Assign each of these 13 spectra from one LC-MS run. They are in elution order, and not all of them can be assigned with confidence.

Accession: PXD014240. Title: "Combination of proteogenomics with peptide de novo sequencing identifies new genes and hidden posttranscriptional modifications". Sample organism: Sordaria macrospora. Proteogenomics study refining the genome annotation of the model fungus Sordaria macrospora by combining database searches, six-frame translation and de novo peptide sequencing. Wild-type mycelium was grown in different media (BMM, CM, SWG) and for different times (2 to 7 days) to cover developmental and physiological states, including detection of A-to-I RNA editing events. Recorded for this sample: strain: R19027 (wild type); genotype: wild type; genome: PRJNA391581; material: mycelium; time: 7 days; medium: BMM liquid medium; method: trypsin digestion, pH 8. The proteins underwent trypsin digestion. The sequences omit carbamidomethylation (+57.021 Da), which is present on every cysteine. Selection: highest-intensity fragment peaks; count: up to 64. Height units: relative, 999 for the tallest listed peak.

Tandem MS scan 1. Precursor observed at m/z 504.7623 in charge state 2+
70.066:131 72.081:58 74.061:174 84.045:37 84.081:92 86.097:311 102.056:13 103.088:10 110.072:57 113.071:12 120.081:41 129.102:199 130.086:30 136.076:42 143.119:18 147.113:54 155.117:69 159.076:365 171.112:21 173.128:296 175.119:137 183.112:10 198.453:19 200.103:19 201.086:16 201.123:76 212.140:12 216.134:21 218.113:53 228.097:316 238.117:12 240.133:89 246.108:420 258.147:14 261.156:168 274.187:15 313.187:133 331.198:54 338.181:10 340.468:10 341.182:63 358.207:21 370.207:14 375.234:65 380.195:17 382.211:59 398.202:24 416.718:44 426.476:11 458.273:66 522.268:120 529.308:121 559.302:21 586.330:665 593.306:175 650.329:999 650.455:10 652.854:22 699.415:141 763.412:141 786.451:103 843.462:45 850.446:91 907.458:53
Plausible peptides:
* TGSLGAM(+15.99)TVR, very high, 99%
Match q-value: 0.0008 | Taxon: Sordaria macrospora | Measured neutral mass: 1007.510 Da | Specificity: one end was not made by the enzyme | Order not fixed by the main ion series: none
Peak annotations: 175.119: y1, 274.187: y2, 375.234: y3, 522.268: y4, 593.306: y5, 650.329: y6, 763.412: y7, 382.211: y7++, 850.446: y8, 907.458: y9, 159.076: b2, 246.108: b3, 358.207: y3-NH3, 458.273: y4-CH4SO, 529.308: y5-CH4SO, 586.330: y6-CH4SO, 699.415: y7-CH4SO, 786.451: y8-CH4SO, 416.718: y8-H2O++, 843.462: y9-CH4SO, 228.097: b3-H2O, 341.182: b4-H2O, 398.202: b5-H2O, 74.061: a1, 218.113: a3, 143.119: internal LG-CO, 171.112: internal LG, 173.128: internal SL-CO, 183.112: internal SL-H2O, 201.123: internal SL, 240.133: internal GSL-H2O, 258.147: internal GSL, 72.081: imm V, 86.097: imm L/I

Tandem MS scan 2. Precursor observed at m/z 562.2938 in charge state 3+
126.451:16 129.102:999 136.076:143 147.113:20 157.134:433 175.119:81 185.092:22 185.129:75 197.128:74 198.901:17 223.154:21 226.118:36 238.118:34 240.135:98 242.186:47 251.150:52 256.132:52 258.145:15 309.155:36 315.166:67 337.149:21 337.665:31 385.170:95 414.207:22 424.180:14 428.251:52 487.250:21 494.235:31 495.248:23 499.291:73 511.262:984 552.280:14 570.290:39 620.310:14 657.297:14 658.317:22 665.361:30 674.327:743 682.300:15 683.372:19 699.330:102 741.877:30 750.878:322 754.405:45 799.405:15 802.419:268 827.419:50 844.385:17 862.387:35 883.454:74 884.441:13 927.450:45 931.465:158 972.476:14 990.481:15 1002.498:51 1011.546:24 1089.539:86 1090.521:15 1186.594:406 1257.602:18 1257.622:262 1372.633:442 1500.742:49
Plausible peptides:
* ALKDAPSAEKYPN(-17.03)AAR, moderate, 70%
* other, very low, 30%
Measured neutral mass: 1683.860 Da
Peak annotations: 175.119: y1, 414.207: y4, 511.262: y5, 256.132: y5++, 674.327: y6, 337.665: y6++, 802.419: y7, 931.465: y8, 1002.498: y9, 1089.539: y10, 1186.594: y11, 1257.622: y12, 1372.633: y13, 1500.742: y14, 750.878: y14++, 185.129: b2, 428.251: b4, 499.291: b5, 683.372: b7, 754.405: b8, 883.454: b9, 1011.546: b10, 494.235: y5-NH3, 657.297: y6-NH3, 620.310: y12-H2O++, 741.877: y14-H2O++, 665.361: b7-H2O, 157.134: a2, 185.092: internal PS, 240.135: internal EK-H2O, 242.186: internal LK, 258.145: internal EK, 315.166: internal KDA, 337.149: internal PN(-17.03)AA, 385.170: internal PSAE, 136.076: imm Y

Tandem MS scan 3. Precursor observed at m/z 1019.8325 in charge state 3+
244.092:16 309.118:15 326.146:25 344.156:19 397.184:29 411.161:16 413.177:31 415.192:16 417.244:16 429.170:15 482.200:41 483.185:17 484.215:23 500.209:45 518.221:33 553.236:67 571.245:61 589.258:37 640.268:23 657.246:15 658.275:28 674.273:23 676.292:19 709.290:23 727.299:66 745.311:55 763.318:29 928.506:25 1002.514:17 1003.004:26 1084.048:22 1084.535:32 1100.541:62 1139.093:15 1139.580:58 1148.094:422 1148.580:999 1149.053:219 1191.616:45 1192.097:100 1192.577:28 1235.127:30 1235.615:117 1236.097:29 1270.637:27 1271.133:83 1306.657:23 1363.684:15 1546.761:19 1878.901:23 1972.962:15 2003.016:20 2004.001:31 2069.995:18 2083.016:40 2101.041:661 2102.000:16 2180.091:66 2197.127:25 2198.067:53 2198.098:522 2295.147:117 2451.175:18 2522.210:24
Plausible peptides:
* SSSAGGAASSPPPPTSTASSNSSRPATIEVNGK, high, 90%
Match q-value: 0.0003 | Taxon: Sordaria macrospora | Measured neutral mass: 3056.476 Da | Specificity: one end was not made by the enzyme | Order not fixed by the main ion series: S1-A7, P14-A18, S19-R24, P25-E29, V30-K33
Peak annotations: 417.244: y4, 928.506: y9, 1546.761: y15, 2004.001: y20, 1002.514: y20++, 2101.041: y21, 2198.098: y22, 2295.147: y23, 1148.094: y23++, 1191.616: y24++, 1235.127: y25++, 1270.637: y26++, 518.221: b7, 589.258: b8, 676.292: b9, 763.318: b10, 2083.016: y21-H2O, 2180.091: y22-H2O, 1139.093: y23-H2O++, 1139.580: y23-NH3++, 2451.175: y25-H2O, 2522.210: y26-H2O, 244.092: b3-H2O, 429.170: b6-H2O, 500.209: b7-H2O, 571.245: b8-H2O, 658.275: b9-H2O, 745.311: b10-H2O

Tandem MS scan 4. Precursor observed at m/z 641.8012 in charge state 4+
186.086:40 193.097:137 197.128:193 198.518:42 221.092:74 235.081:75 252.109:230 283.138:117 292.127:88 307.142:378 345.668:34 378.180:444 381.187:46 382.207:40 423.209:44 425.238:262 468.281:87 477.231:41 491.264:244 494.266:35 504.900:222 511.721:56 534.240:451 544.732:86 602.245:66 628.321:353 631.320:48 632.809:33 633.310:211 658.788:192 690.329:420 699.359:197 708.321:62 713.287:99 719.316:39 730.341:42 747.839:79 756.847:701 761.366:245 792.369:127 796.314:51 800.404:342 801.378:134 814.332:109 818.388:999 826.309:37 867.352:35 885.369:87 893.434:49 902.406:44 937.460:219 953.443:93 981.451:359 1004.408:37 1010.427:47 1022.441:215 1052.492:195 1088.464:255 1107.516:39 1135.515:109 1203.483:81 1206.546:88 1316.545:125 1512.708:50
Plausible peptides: no peptide assigned
Measured neutral mass: 2563.176 Da

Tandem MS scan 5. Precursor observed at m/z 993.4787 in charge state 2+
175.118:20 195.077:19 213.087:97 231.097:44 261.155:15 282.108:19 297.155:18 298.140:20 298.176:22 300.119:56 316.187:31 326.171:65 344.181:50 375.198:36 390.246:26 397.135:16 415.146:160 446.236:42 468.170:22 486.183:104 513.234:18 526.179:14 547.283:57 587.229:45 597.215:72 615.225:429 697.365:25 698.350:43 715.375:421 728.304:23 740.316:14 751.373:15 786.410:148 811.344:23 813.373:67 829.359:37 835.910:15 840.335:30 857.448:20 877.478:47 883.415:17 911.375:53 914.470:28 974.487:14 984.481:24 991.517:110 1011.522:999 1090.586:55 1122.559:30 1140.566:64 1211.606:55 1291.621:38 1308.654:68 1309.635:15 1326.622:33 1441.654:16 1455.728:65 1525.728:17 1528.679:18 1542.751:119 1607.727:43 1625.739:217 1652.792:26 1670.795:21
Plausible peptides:
* ESVQSFW(+31.99)VNGSTEISKR, high, 90%
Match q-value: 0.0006 | Taxon: Sordaria macrospora | Measured neutral mass: 1984.943 Da | Order not fixed by the main ion series: E1-V3, G10-I14, S15-K16
Peak annotations: 175.118: y1, 390.246: y3, 877.478: y8, 991.517: y9, 1090.586: y10, 1308.654: y11, 1455.728: y12, 1542.751: y13, 1670.795: y14, 835.910: y14++, 974.487: y9-NH3, 1291.621: y11-NH3, 1525.728: y13-NH3, 1652.792: y14-H2O, 298.140: b3-H2O, 513.234: b5-H2O, 984.481: precursor-H2O++

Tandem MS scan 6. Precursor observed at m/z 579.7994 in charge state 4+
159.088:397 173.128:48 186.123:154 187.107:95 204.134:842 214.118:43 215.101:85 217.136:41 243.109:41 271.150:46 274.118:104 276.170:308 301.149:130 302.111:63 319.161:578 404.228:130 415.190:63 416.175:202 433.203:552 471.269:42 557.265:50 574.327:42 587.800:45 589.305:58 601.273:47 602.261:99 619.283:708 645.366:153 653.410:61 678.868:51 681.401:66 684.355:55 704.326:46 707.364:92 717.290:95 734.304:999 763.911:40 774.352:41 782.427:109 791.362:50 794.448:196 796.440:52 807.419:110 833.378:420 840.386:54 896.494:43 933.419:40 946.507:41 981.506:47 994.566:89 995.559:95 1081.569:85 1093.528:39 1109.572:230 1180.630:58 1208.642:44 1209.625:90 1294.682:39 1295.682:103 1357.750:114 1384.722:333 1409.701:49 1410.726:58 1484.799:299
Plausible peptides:
* FKQNADSLNRPIVVDWNN(+0.98)GK, very high, 98%
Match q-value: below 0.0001 | Taxon: Sordaria macrospora | Measured neutral mass: 2315.168 Da | Order not fixed by the main ion series: F1-K2, N4-A5, L8-R10, P11-I12, G19-K20
Peak annotations: 204.134: y2, 319.161: y3, 433.203: y4, 619.283: y5, 734.304: y6, 833.378: y7, 276.170: b2, 404.228: b3, 589.305: b5, 704.326: b6, 791.362: b7, 587.800: b10++, 1384.722: b12, 186.123: y2-H2O, 187.107: y2-NH3, 301.149: y3-H2O, 415.190: y4-H2O, 416.175: y4-NH3, 602.261: y5-NH3, 717.290: y6-NH3, 684.355: b12-NH3++, 215.101: internal VD, 243.109: internal QN, 271.150: internal NR, 274.118: internal DW-CO, 302.111: internal DW, 471.269: internal SLNR

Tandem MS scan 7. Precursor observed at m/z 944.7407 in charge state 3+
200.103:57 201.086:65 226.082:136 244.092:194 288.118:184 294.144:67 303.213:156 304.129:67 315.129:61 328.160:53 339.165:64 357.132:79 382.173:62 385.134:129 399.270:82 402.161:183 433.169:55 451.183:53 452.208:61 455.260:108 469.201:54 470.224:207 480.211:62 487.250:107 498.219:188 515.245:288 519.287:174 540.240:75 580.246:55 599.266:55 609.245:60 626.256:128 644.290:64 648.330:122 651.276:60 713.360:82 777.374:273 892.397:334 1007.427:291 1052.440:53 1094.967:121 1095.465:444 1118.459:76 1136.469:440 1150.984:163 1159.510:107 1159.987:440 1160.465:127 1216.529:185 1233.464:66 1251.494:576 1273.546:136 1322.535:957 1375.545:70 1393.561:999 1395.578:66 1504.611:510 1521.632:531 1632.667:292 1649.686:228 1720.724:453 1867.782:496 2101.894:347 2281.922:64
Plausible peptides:
* SAENLESSFFAQQAADEDDEESEKR, very high, 99%
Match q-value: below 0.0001 | Taxon: Sordaria macrospora | Measured neutral mass: 2831.200 Da | Specificity: one end was not made by the enzyme | Order not fixed by the main ion series: S1-E3, S8-F9, S22-E23, K24-R25
Peak annotations: 303.213: y2, 519.287: y4, 648.330: y5, 777.374: y6, 892.397: y7, 1007.427: y8, 1136.469: y9, 1251.494: y10, 626.256: y10++, 1322.535: y11, 1393.561: y12, 1521.632: y13, 1649.686: y14, 1720.724: y15, 1867.782: y16, 2101.894: y18, 1094.967: y19++, 288.118: b3, 402.161: b4, 515.245: b5, 644.290: b6, 1118.459: y9-H2O, 1504.611: y13-NH3, 1632.667: y14-NH3, 1150.984: y20-NH3++, 385.134: b4-NH3, 498.219: b5-NH3, 1095.465: b10-NH3, 487.250: a5, 200.103: internal AQ, 201.086: internal AE, 226.082: internal EN-H2O, 244.092: internal EN, 315.129: internal AEN, 328.160: internal AQQ, 382.173: internal SFF, 451.183: internal ESSF

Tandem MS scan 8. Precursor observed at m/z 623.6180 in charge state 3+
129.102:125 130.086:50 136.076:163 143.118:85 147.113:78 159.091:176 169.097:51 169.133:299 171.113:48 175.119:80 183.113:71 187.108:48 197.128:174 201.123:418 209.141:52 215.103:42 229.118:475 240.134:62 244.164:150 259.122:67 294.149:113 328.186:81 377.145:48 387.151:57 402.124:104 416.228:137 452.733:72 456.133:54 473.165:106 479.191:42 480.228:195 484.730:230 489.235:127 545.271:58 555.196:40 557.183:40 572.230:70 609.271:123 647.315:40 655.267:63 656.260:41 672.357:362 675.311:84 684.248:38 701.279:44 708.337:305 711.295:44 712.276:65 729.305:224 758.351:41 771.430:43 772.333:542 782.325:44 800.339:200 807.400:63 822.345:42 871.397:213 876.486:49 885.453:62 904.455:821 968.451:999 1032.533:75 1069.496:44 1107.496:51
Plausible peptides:
* VEVN(+0.98)GDNATPVYEWM(+15.99)K, moderate, 75%
* VEVNGDN(+0.98)ATPVYEWM(+15.99)K, very low, 15%
Taxon: Sordaria macrospora | Measured neutral mass: 1867.832 Da
Peak annotations for the leading candidate: 147.113: y1, 294.149: y2, 480.228: y3, 609.271: y4, 772.333: y5, 871.397: y6, 968.451: y7, 484.730: y7++, 1069.496: y8, 229.118: b2, 328.186: b3, 729.305: b7, 800.339: b8, 129.102: y1-H2O, 130.086: y1-NH3, 416.228: y3-CH4SO, 545.271: y4-CH4SO, 708.337: y5-CH4SO, 807.400: y6-CH4SO, 904.455: y7-CH4SO, 452.733: y7-CH4SO++, 711.295: b7-H2O, 712.276: b7-NH3, 782.325: b8-H2O, 201.123: a2, 169.133: internal PV-CO, 187.108: internal VN(+0.98)-CO, 197.128: internal PV, 215.103: internal VN(+0.98), 387.151: internal VN(+0.98)GD, 402.124: internal N(+0.98)GDN, 479.191: internal YEW, 489.235: internal PVYE, 675.311: internal PVYEW, 822.345: internal PVYEWM(+15.99), 136.076: imm Y, 159.091: imm W

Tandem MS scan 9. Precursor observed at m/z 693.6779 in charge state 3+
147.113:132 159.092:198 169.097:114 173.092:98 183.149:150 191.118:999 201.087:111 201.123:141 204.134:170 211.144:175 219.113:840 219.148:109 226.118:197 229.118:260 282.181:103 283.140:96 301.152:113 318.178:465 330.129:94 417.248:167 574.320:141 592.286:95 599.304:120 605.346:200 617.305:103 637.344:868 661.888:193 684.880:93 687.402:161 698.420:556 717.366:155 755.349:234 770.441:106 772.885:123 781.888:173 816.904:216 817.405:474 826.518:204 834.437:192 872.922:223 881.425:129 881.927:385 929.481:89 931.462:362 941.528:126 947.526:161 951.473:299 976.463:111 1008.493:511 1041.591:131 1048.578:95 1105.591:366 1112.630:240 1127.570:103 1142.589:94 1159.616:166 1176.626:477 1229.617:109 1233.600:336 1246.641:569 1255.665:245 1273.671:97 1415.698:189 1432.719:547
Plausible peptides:
* AFVEAEWSW(+31.99)DKPALVNGK, high, 90%
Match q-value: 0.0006 | Taxon: Sordaria macrospora | Measured neutral mass: 2078.012 Da | Order not fixed by the main ion series: A1-F2, A5-E6, W9-D10, P12-L14
Peak annotations: 147.113: y1, 204.134: y2, 417.248: y4, 698.420: y7, 826.518: y8, 1159.616: y10, 1246.641: y11, 1432.719: y12, 816.904: y14++, 219.113: b2, 318.178: b3, 881.425: b15++, 301.152: y3-NH3, 1142.589: y10-NH3, 1229.617: y11-NH3, 1415.698: y12-NH3, 872.922: b15-NH3++, 191.118: a2, 169.097: internal PA, 173.092: internal EA-CO, 201.087: internal EA, 201.123: internal VE-CO, 229.118: internal VE, 282.181: internal PAL, 330.129: internal EAE, 159.092: imm W

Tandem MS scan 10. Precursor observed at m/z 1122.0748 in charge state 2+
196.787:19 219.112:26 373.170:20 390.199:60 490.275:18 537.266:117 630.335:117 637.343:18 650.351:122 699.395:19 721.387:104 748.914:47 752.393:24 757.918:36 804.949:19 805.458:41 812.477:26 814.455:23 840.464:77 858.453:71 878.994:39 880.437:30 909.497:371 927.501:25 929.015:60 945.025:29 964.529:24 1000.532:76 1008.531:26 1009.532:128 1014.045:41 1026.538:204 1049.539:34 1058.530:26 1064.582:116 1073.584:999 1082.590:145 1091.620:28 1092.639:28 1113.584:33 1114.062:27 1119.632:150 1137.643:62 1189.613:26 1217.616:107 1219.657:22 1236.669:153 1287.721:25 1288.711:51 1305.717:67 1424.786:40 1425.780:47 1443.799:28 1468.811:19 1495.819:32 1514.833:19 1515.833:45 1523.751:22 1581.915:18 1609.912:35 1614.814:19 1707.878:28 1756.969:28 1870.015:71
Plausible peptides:
* FAAPSRPLS(+79.97)PLPAHALFNEK, very high, 98%
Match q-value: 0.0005 | Taxon: Sordaria macrospora | Measured neutral mass: 2242.135 Da | Order not fixed by the main ion series: F1-A2, A3-R6, P7-L8, P10-L11, P12-A13, N18-K20
Peak annotations: 390.199: y3, 537.266: y4, 650.351: y5, 721.387: y6, 858.453: y7, 1026.538: y9, 1236.669: y11, 219.112: b2, 630.335: b6, 840.464: b8, 1217.616: b11, 373.170: y3-NH3, 1008.531: y9-H2O, 1219.657: y11-NH3, 1515.833: y14-H3PO4, 909.497: b9-H3PO4, 1119.632: b11-H3PO4, 1287.721: b13-H3PO4, 1424.786: b14-H3PO4, 1495.819: b15-H3PO4, 804.949: b16-H3PO4++, 1870.015: b18-H3PO4, 812.477: a8, 1189.613: a11, 490.275: internal PAHAL, 637.343: internal PAHALF, 1425.780: b14-H3PO4 iso1

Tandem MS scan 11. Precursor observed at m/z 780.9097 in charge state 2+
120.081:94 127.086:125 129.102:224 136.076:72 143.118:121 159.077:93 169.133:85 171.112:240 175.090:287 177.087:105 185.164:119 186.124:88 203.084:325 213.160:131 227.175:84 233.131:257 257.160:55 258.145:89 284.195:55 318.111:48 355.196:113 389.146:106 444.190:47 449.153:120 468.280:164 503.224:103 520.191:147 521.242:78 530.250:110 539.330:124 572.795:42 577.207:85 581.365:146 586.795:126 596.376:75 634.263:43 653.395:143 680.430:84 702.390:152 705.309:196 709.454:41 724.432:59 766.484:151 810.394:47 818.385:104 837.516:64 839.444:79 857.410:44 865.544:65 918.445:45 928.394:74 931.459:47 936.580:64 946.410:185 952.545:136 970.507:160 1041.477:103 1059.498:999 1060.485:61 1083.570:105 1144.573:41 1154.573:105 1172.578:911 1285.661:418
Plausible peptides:
* AMMDAGKPGSIILVAS, very high, 99%
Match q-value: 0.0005 | Taxon: Sordaria macrospora | Measured neutral mass: 1559.805 Da | Specificity: one end was not made by the enzyme | Order not fixed by the main ion series: A1-M2, M3-D4, P8-S10, A15-S16
Peak annotations: 177.087: y2, 203.084: b2, 449.153: b4, 520.191: b5, 577.207: b6, 705.309: b7, 946.410: b10, 1059.498: b11, 530.250: b11++, 1172.578: b12, 586.795: b12++, 1285.661: b13, 159.077: y2-H2O, 258.145: y3-H2O, 928.394: b10-H2O, 1041.477: b11-H2O, 521.242: b11-H2O++, 1154.573: b12-H2O, 175.090: a2, 143.118: internal VA-CO, 171.112: internal VA, 185.164: internal LV-CO, 186.124: internal GK, 213.160: internal LV, 227.175: internal II, 257.160: internal AGK, 284.195: internal LVA, 318.111: internal MDA, 355.196: internal PGSI, 468.280: internal PGSII, 581.365: internal PGSIIL

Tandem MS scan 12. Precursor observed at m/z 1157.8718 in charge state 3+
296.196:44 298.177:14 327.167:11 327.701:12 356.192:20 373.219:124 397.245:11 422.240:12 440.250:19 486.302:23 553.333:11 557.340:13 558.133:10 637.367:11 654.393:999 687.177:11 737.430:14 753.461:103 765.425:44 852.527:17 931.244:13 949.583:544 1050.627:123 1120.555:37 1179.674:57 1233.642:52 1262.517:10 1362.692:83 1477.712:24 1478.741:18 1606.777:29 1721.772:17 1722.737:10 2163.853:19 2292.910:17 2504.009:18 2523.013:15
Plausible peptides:
* SVASLLGHPEELEDEDDDD(-18.01)DEETPVVPALPTR, very low, 20%
* SVASLLGHPEELEDEDDDDD(-18.01)EETPVVPALPTR, very low, 20%
* SVASLLGHPEELEDEDD(-18.01)DDDEETPVVPALPTR, very low, 20%
* SVASLLGHPEELEDEDDD(-18.01)DDEETPVVPALPTR, very low, 20%
* other, very low, 20%
Measured neutral mass: 3470.594 Da
Peak annotations for the leading candidate: 373.219: y3, 486.302: y4, 557.340: y5, 654.393: y6, 327.701: y6++, 753.461: y7, 852.527: y8, 949.583: y9, 1050.627: y10, 1179.674: y11, 765.425: b8, 1120.555: b11, 1233.642: b12, 1362.692: b13, 1477.712: b14, 1721.772: b16, 2292.910: b21, 2523.013: b23, 356.192: y3-NH3, 637.367: y6-NH3, 327.167: b4-H2O, 440.250: b5-H2O, 553.333: b6-H2O, 737.430: a8, 296.196: internal PVV, 298.177: internal TPV, 397.245: internal TPVV

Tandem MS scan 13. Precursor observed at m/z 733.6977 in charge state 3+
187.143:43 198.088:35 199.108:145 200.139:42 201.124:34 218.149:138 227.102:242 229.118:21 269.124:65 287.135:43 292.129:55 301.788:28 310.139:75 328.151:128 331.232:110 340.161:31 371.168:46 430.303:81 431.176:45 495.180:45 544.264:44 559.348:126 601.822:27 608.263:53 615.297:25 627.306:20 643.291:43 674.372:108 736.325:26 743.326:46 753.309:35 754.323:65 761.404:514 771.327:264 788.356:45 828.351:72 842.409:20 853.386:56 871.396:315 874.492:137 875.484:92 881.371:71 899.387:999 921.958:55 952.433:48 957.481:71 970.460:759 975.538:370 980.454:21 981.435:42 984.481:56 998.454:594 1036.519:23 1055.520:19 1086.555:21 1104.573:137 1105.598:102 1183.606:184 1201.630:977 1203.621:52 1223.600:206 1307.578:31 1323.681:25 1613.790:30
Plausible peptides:
* AGGTADLYQVPETLSDEVLAK, carrying a sodium ion in place of a proton (+21.982 Da) at an undetermined site, high, 90%
Taxon: Sordaria macrospora | Measured neutral mass: 2198.071 Da
Peak annotations: 218.149: y2, 331.232: y3, 430.303: y4, 559.348: y5, 674.372: y6, 761.404: y7, 874.492: y8, 975.538: y9, 1104.573: y10, 1201.630: y11, 287.135: b4, 495.180: b6, 608.263: b7, 771.327: b8, 899.387: b9, 998.454: b10, 200.139: y2-H2O, 201.124: y2-NH3, 1086.555: y10-H2O, 1055.520: y20-H2O++, 269.124: b4-H2O, 340.161: b5-H2O, 753.309: b8-H2O, 881.371: b9-H2O, 980.454: b10-H2O, 981.435: b10-NH3, 1307.578: b13-H2O, 871.396: a9, 970.460: a10, 199.108: internal PE-CO, 227.102: internal PE, 229.118: internal EV, 292.129: internal YQ, 310.139: internal PET-H2O, 328.151: internal PET, 431.176: internal SDEV, 643.291: internal PETLSD